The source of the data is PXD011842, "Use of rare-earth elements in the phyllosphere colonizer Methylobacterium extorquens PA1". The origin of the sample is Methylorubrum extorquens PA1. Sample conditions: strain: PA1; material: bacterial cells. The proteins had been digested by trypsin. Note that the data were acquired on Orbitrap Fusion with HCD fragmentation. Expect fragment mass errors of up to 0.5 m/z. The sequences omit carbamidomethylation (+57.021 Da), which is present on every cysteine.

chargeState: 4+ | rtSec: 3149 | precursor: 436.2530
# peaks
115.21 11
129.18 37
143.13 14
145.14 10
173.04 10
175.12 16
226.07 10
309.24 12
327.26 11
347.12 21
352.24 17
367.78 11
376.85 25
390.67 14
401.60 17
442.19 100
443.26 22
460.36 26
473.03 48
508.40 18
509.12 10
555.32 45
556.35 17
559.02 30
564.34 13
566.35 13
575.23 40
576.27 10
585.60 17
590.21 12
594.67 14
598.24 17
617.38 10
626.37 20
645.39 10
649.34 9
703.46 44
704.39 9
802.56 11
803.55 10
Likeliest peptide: RGIDLATAAAVKDITAR - 0.99
Modified residues: none
Elemental formula: C74H132N24O24
Mass error: -1.0 ppm
Bonds covered: 12 of 16
Measured neutral mass: 1740.983 Da
Residues the ladder does not order: R1-I3, T15-A16
Peak assignments:
ion	m/z
a1	129.18
y1	175.12
b3-H2O	309.24
b3	327.26
y3	347.12
y6²⁺	352.24
b4	442.19
y4	460.36
y9²⁺	473.03
y10²⁺	508.40
b5	555.32
b5+i	556.35
y11²⁺	559.02
y5	575.23
y5+i	576.27
y12²⁺	594.67
b6	626.37
y6	703.46
y6+i	704.39
y7	802.56